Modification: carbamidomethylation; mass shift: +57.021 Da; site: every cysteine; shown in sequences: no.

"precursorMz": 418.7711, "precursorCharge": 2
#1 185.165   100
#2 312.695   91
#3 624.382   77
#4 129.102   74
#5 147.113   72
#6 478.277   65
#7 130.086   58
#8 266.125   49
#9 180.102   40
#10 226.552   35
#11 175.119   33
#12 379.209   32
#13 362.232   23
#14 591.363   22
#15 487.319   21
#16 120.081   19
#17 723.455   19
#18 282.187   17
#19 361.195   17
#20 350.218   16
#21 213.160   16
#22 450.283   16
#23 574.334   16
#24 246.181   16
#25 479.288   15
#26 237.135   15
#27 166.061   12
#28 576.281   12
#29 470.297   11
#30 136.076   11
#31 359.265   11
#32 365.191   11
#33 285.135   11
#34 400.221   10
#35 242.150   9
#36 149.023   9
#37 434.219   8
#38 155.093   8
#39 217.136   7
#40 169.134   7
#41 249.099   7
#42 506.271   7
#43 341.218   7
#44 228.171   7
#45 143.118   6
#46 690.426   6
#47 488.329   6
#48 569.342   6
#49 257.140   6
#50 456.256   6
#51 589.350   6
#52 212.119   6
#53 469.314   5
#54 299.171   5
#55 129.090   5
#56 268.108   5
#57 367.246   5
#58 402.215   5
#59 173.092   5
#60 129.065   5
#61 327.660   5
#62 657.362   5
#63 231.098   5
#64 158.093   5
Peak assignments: y1 +K 147.113, y2 +V 246.181, y3 +L 359.265, y4 +Q 487.319, y5 +H 624.382, y5++ 312.695, y6 +V 723.455, y6++ 362.232, b2 +LV 213.160, b3 +H 350.218, b4 +Q 478.277, b5 +L 591.363, b6 +V 690.426, y1-H2O 129.102, y1-NH3 130.086, y2-H2O 228.171, y4-H2O 469.314, y4-NH3 470.297, b5-NH3 574.334, a2 185.165, a4 450.283, internal VH 237.135, internal QL 242.150, internal HQ 266.125, internal QLV 341.218, internal VHQ 365.191, internal HQL 379.209
Interpretation: LVHQLVK
Posterior probability: 0.99
Mods: none; Molecular formula: C39H69N11O9; Monoisotopic mass: 835.5280 Da; Bond coverage: 6 of 6; Protein: L-lysine 2,3-aminomutase (ablA, A0ABX5QU99); Residues: 277-283; Neutral mass: 835.528 Da; Termini: one end was not made by the enzyme

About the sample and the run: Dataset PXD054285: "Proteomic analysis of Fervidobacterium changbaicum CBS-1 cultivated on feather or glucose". The origin of the sample is Fervidobacterium changbaicum. Recorded for this sample: strain: CBS-1; genome: CP026721. The digesting enzyme was trypsin. Recorded on Orbitrap Exploris 480.